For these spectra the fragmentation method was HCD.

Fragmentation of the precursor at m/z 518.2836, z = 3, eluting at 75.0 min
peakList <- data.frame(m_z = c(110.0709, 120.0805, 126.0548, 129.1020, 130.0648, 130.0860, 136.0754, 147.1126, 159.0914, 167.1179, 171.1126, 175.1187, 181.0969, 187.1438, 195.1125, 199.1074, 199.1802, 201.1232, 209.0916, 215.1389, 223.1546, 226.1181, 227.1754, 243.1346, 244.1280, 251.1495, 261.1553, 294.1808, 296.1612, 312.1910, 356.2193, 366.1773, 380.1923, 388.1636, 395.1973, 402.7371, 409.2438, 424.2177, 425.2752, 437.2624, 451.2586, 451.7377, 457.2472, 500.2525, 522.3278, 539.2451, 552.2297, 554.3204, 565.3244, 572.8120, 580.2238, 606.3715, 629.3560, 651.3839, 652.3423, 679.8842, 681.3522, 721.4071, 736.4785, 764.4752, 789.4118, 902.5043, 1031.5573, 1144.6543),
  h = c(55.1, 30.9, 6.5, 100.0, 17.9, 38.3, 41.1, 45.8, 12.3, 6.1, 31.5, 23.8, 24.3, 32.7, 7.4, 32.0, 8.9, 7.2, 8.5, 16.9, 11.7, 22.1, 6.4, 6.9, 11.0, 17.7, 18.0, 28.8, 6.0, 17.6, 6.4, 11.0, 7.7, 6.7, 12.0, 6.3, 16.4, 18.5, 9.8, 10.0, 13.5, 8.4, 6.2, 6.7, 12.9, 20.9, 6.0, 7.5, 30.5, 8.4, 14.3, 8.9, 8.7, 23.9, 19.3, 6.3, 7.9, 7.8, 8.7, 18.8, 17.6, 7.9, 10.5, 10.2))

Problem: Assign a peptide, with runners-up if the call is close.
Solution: PPTLLELHLDYNK
Chance of being right: 0.99

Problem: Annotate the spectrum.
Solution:
147.1126	y1
261.1553	y2
424.2177	y3
539.2451	y4
395.1973	y6(2+)
451.7377	y7(2+)
572.8120	y9(2+)
195.1125	b2
296.1612	b3
409.2438	b4
522.3278	b5
451.2586	b8(2+)
565.3244	b10(2+)
129.1020	y1-H2O
130.0860	y1-NH3
244.1280	y2-NH3
167.1179	a2
294.1808	int PTL-H2O
312.1910	int PTL
356.2193	int LLE
366.1773	int HLD
380.1923	int ELH
425.2752	int PTLL
554.3204	int PTLLE
110.0709	imm(H)
136.0754	imm(Y)